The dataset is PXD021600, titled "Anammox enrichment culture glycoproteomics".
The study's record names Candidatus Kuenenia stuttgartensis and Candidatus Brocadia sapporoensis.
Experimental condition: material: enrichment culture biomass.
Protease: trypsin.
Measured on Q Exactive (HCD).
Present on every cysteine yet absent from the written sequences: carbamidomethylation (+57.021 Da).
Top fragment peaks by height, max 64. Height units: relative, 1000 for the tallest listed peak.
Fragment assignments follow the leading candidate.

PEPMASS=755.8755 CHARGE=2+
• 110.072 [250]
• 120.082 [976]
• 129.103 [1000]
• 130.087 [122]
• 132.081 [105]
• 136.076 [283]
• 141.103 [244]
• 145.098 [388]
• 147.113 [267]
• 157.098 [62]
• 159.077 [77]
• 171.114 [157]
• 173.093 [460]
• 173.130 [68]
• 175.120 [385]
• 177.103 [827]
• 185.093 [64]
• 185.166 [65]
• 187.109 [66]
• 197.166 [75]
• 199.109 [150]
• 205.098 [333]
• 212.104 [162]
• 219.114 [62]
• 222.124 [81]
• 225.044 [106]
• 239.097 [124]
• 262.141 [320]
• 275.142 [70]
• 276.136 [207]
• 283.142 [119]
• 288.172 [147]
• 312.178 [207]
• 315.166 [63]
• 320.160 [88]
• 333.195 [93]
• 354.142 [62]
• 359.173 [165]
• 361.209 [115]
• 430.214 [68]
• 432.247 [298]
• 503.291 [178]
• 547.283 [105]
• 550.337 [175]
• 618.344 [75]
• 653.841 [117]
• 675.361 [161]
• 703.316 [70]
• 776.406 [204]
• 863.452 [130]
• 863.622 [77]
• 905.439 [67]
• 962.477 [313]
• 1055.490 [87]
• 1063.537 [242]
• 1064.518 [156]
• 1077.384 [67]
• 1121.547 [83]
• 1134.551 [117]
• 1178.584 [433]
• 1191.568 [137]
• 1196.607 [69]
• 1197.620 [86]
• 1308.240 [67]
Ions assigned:
m/z 129.103: y_1-H2O
m/z 120.082: imm. F
m/z 173.093: b_2
m/z 145.098: a_2
m/z 262.141: y_2
m/z 962.477: y_10
m/z 432.247: y_4
m/z 147.113: y_1
m/z 1063.537: y_11
m/z 276.136: internal AFG
m/z 776.406: y_8
m/z 359.173: b_4-H2O
m/z 675.361: y_7
m/z 1191.568: y_13
m/z 130.087: y_1-NH3
m/z 1134.551: y_12
m/z 361.209: y_3
m/z 320.160: b_3
m/z 618.344: y_6
m/z 430.214: b_5-H2O
m/z 315.166: internal GSVA
Top candidate: TAFGATGETGSVAVDK
Probability correct: 99%
Modifications: none | Monoisotopic mass: 1509.7311 Da | Mass error: +3.5 ppm | Intensity explained: 47% | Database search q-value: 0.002 | From protein: S-layer protein (KsCSTR_09970, A0A6G7GLF5) | Location: 501-516 | Organism: Kuenenia stuttgartiensis | Neutral mass: 1509.736 Da | Peptide ends: one end was not made by the enzyme | Stretches of unproven order: T1-A2, G7-E8, S11-V12